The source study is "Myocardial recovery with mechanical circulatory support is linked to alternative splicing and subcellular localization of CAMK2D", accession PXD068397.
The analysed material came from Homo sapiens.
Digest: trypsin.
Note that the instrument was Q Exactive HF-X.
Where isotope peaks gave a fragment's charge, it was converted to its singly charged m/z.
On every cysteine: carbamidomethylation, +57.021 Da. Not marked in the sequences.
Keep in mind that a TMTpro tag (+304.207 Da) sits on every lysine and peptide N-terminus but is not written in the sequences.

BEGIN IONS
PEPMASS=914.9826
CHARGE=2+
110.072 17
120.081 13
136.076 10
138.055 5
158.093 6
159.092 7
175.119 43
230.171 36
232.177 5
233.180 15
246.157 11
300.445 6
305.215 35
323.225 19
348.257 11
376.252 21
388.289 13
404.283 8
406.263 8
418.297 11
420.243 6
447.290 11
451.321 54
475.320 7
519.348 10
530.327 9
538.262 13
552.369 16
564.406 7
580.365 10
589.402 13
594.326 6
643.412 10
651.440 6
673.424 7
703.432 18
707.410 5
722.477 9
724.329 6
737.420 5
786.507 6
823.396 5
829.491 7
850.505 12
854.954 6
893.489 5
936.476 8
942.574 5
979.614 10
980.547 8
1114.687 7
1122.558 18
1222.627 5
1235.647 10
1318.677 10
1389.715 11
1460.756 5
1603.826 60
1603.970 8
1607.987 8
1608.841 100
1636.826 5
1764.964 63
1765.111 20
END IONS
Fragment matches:
m/z 175.12: y1
m/z 538.26: y4
m/z 724.33: y6
m/z 823.40: y7
m/z 936.48: y8
m/z 1122.56: y9
m/z 1235.65: y10
m/z 376.25: b1
m/z 447.29: b2
m/z 594.33: b3
m/z 707.41: b4
m/z 893.49: b5
m/z 158.09: y1-NH3
m/z 1318.68: y11-CH4SO
m/z 1389.72: y12-CH4SO
m/z 530.33: b3-CH4SO
m/z 643.41: b4-CH4SO
m/z 829.49: b5-CH4SO
m/z 942.57: b6-CH4SO
m/z 1636.83: b12-H2O
m/z 348.26: a1
m/z 136.08: imm Y
m/z 159.09: imm W
m/z 305.22: whole tag
Best match: AAM[Oxidation]IWIVGEYAER - very high, 99%
Elemental formula: C77[13C]7H130N18[15N]2O23S
Theoretical neutral mass: 1827.9514 Da
Cleavages seen: 9 of 12
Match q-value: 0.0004
Order not shown by the fragments: G8-E9, Y10-E12